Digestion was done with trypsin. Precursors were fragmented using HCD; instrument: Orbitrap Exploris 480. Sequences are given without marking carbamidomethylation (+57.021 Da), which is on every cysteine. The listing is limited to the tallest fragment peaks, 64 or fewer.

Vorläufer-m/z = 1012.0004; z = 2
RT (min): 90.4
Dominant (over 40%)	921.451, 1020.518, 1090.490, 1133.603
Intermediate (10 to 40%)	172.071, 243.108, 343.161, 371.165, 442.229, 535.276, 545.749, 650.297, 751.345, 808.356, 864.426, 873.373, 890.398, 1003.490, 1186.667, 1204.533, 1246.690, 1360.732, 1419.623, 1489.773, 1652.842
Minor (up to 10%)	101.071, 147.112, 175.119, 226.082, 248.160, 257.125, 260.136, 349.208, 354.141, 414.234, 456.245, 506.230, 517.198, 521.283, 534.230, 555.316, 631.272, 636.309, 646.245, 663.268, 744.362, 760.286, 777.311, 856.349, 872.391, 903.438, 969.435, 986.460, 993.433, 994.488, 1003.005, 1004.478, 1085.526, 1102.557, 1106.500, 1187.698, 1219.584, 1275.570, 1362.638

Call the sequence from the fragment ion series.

Taking the precursor at m/z 1012.0004 with its charge of 2+, we get a neutral mass of 2021.986 Da.

The y series goes from the C-terminus, and its starting value is water plus a proton (19.018):
y1 147.112: +128.094 = K
y2 248.160: +101.048 = T
y3 349.208: +101.048 = T
y(n) 535.276: +186.068 = a mass that would fit W, or A + D, or E + G
y(n) 650.297: +115.021 = D
y(n) 751.345: +101.048 = T
y(n) 864.426: +113.081 = L/I
y(n) 921.451: +57.025 = G
y(n) 1020.518: +99.067 = V
y(n) 1133.603: +113.085 = L/I
y(n) 1246.690: +113.087 = L/I
y(n) 1360.732: +114.042 = N
y(n) 1489.773: +129.041 = E
y(n) 1652.842: +163.069 = Y
Intact peptide (MH+) less the final y ion: 370.15 = a gap, left open

Here is the b series, read from the N-terminus and starting from a proton (1.007):
b2 172.071: +171.064 = a mass that would fit G + N
b3 243.108: +71.037 = A
b4 371.165: +128.057 = Q
b5 534.230: +163.065 = Y
b6 663.268: +129.038 = E
b7 777.311: +114.043 = N
b8 890.398: +113.087 = L/I
b9 1003.490: +113.092 = L/I
b10 1102.557: +99.067 = V

What the steps support is (171.064 Da)AQYENLLVGLTD(186.068 Da)TTK; they leave the rest open. Leu and Ile weigh the same, so both are written L.

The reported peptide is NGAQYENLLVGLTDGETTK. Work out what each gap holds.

171.064 = NG (calculated 171.064)
186.068 = GE (calculated 186.064)
Calculated mass 2021.991 Da; observed 2021.986 Da.

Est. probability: 0.99
Annotation:
Q immonium	101.071
y1	147.112
b2	172.071
b3-NH3	226.082
b3	243.108
y2	248.160
internal GAQ	257.125
y3	349.208
b4-NH3	354.141
b4	371.165
b5-NH3	517.198
b5	534.230
y5	535.276
b6-NH3	646.245
y6	650.297
b6	663.268
y7	751.345
b7-NH3	760.286
b7	777.311
y8	864.426
b8-H2O	872.391
b8-NH3	873.373
b8	890.398
y9-H2O	903.438
y9	921.451
b9-NH3	986.460
parent-H2O++	1003.005
b9	1003.490
y10	1020.518
b10-NH3	1085.526
b10	1102.557
y11	1133.603
y12	1246.690
y13	1360.732
y14	1489.773
y15	1652.842